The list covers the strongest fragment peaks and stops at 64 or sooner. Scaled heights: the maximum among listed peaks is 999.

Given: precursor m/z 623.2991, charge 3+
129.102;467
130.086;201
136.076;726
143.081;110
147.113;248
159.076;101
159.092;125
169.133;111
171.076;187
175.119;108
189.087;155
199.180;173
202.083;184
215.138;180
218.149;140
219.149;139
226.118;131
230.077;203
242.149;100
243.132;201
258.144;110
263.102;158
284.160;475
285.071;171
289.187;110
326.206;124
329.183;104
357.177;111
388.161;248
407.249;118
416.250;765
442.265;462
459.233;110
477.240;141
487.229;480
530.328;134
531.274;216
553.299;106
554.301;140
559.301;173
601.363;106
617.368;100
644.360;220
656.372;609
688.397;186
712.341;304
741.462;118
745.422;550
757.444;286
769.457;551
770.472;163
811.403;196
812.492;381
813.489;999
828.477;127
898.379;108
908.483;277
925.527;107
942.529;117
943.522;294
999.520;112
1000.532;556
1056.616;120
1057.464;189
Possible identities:
#1 YSHVPQVC[Methylthio]YGSALQAAK, probability 99%
Formula: C82H126N22O24S2
Calculated monoisotopic mass: 1866.8757 Da
Explained intensity: 30%
Cleavages seen: 12 of 16
Protein match: SED5-binding protein 3 (SFB3, P38810)
Protein positions: 405-421
Species: Saccharomyces cerevisiae
Precursor neutral mass: 1866.875 Da
Interpreted peaks: 129.102 (y1-H2O) | 130.086 (y1-NH3) | 136.076 (Imm-Y) | 147.113 (y1) | 218.149 (y2) | 289.187 (y3) | 329.183 (internal GSAL) | 388.161 (b3) | 459.233 (a4) | 487.229 (b4) | 530.328 (y5) | 601.363 (y6) | 688.397 (y7) | 712.341 (b6) | 745.422 (y8) | 811.403 (b7) | 908.483 (y9)

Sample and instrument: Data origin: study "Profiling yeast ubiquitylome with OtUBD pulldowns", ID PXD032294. Taxon: Saccharomyces cerevisiae. Experimental condition: material: whole cell lysate, affinity pulldown eluate; medium: YPD; time: mid-exponential phase. The digest was prepared with trypsin. Instrument: Q Exactive.